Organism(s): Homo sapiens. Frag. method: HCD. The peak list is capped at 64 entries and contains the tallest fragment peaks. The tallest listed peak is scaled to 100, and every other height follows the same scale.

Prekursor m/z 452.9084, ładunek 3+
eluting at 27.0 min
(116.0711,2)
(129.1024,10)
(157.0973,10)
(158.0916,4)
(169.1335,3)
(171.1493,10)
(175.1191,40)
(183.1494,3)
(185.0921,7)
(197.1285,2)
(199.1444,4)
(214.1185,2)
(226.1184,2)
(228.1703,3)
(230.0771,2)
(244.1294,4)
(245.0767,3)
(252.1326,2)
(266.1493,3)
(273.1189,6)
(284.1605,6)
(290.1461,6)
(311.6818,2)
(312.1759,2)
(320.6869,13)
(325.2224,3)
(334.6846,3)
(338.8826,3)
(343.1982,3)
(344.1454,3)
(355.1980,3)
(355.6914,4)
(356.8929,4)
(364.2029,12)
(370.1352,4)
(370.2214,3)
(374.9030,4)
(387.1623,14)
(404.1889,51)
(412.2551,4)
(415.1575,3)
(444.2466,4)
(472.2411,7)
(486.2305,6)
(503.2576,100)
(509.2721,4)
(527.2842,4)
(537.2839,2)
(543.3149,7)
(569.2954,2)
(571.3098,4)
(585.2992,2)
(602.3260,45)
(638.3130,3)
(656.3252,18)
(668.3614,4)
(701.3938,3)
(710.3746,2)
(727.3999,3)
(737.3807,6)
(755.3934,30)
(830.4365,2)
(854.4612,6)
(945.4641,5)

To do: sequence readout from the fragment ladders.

The 3+ precursor ion, m/z 452.9084, has neutral mass 1355.703 Da.

y fragments, read from the C-terminus, starting with one water and one proton (19.018):
y1 175.1191: +156.1013 = R
y2 290.1461: +115.0270 = D
y3 404.1889: +114.0428 = N
y4 503.2576: +99.0687 = V
y5 602.3260: +99.0684 = V
y6 701.3938: +99.0678 = V
y7 830.4365: +129.0427 = E
y8 945.4641: +115.0276 = D
Final y -> MH+: 411.25 = residues left unassigned

b ladder, starting at 1.007 for a proton, read from the N-terminus:
b2 185.0921: +184.0848 = maybe P + S; order not shown
b3 284.1605: +99.0684 = V
b4 412.2551: +128.0946 = K
b5 527.2842: +115.0291 = D
b6 656.3252: +129.0410 = E
b7 755.3934: +99.0682 = V
b8 854.4612: +99.0678 = V

That gives {184.0848}VKDEVVVNDR; these steps do not settle the rest.

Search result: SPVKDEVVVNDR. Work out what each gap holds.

184.0848: SP, 184.085 by calculation
Calculated mass 1355.704 Da; observed 1355.703 Da.

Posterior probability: 99%
Assignments: y1 at 175.1191, y2 at 290.1461, y3 at 404.1889, y4 at 503.2576, y4^2 at 252.1326, y5 at 602.3260, y6 at 701.3938, y7 at 830.4365, y8 at 945.4641, y9^2 at 537.2839, b2 at 185.0921, b3 at 284.1605, b4 at 412.2551, b5 at 527.2842, b6 at 656.3252, b7 at 755.3934, b8 at 854.4612, y1-17 at 158.0916, y2-17 at 273.1189, y3-17 at 387.1623, y4-17 at 486.2305, y5-17 at 585.2992, b3-18 at 266.1493, b5-18 at 509.2721, b6-18 at 638.3130, b7-18 at 737.3807, a2 at 157.0973, a7 at 727.3999, internal PV-28 at 169.1335, internal VV-28 at 171.1493, internal PV at 197.1285, internal VV at 199.1444, internal VN at 214.1185, internal VK at 228.1703, internal ND at 230.0771, internal KD at 244.1294, internal DE at 245.0767, internal PVK at 325.2224, internal VKD at 343.1982, internal DEV at 344.1454, internal VKDE at 472.2411, internal PVKDE at 569.2954, internal PVKDEV at 668.3614